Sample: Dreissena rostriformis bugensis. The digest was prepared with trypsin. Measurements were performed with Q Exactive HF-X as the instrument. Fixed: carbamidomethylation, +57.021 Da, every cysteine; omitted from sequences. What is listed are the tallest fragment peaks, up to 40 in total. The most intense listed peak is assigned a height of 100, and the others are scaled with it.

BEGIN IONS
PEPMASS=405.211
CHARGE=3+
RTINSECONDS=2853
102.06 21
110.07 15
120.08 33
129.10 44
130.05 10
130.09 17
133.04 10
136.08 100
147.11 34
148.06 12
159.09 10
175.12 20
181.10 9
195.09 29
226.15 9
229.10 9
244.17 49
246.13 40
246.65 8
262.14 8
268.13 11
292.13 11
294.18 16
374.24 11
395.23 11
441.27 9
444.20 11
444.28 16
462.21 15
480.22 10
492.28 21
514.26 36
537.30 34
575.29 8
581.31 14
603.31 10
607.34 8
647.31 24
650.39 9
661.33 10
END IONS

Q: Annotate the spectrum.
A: 147.11 y1 +K | 294.18 y2 +F | 395.23 y3 +T | 492.28 y4 +P | 246.65 y4²⁺ | 195.09 b2 +GH | 480.22 b5 +PST | 129.10 y1-H2O | 130.09 y1-NH3 | 603.31 y5-H2O | 462.21 b5-H2O | 575.29 b6-H2O | 102.06 imm(E) | 110.07 imm(H) | 120.08 imm(F)

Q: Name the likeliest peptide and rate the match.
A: GHPSTIEPTFK, 0.99

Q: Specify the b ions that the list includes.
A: b2 and b5.

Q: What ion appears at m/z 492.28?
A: The peak at m/z 492.28 comes from y4, that is, the last 4 residues (PTFK), charge 1+.

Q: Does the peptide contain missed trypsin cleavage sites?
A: The peptide contains none.

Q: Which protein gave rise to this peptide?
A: DUF547 domain-containing protein (DPMN_100389, A0A9D4R7E5, Dreissena polymorpha), residues 144 to 154.